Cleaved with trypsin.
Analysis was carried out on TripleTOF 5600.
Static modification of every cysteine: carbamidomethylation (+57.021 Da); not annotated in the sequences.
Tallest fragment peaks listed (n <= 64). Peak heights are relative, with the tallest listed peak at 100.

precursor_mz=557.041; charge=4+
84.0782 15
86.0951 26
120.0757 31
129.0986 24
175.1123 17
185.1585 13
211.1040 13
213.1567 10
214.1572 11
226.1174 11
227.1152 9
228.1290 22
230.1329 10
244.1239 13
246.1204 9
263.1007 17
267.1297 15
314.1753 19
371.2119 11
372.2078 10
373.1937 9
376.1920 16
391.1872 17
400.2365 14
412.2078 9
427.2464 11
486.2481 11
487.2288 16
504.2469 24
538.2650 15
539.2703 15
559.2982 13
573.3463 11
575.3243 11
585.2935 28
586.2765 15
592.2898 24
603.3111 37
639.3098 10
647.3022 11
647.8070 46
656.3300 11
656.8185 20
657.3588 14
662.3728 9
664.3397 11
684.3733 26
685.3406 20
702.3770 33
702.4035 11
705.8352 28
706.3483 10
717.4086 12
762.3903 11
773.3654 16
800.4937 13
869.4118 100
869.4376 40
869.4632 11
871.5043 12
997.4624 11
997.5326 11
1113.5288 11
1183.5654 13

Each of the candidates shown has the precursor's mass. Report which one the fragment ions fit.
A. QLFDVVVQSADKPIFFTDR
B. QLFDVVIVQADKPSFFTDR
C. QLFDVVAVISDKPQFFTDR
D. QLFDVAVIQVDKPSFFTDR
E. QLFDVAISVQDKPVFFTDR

B.

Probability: 0.99
Interpreted peaks: 869.4118 (y7), 647.8070 (y11-NH3^2+), 603.3111 (b5), 702.3770 (b6), 585.2935 (b5-H2O), 86.0951 (immonium L/I), 684.3733 (b6-H2O), 504.2469 (b4), 592.2898 (y10^2+), 685.3406 (y5), 391.1872 (y3), 263.1007 (internal FD), 586.2765 (b5-NH3), 538.2650 (y4), 1183.5654 (y10), 371.2119 (b3-H2O), 762.3903 (y13^2+), 214.1572 (a2), 647.3022 (y11-H2O^2+), 656.3300 (y11^2+), 213.1567 (internal VI)